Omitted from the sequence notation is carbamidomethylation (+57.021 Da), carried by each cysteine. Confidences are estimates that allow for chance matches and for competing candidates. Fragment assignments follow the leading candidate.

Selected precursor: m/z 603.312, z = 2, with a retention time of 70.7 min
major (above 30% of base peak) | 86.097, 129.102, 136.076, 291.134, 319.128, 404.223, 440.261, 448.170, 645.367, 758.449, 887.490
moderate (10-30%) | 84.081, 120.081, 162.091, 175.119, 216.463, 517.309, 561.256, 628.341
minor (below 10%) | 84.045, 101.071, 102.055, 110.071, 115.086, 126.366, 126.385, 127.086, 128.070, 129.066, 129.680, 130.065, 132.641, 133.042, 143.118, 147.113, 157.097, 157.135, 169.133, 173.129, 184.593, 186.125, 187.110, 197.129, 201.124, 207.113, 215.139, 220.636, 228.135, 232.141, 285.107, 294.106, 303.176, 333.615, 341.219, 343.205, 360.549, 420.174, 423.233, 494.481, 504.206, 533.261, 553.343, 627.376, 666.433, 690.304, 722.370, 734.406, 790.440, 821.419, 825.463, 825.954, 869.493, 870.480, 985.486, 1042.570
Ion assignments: 84.05 is imm E-H2O, 86.10 is imm L/I, 101.07 is imm Q, 102.06 is imm E, 129.07 is internal AG, 136.08 is imm Y, 162.09 is a1, 175.12 is y1, 197.13 is internal IT-H2O, 215.14 is internal IT, 232.14 is y2, 291.13 is a2, 303.18 is y3, 319.13 is b2, 404.22 is y4, 420.17 is a3, 448.17 is b3, 517.31 is y5, 533.26 is a4, 561.26 is b4, 628.34 is y6-NH3, 645.37 is y6, 758.45 is y7, 887.49 is y8
ID: [Delta:H(2)C(2)]-YEELQITAGR
Est. probability: 85%
Calculated mass: 1204.6088 Da | Intensity explained: 66% | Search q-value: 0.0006

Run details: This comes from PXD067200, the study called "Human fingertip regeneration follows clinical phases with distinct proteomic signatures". The biological source of the sample is Homo sapiens. Conditions of this sample: material: wound fluid; clinical group: fingertip amputation wound; treatment: silicone finger cap. Protease used: trypsin. Which instrument? Q Exactive HF.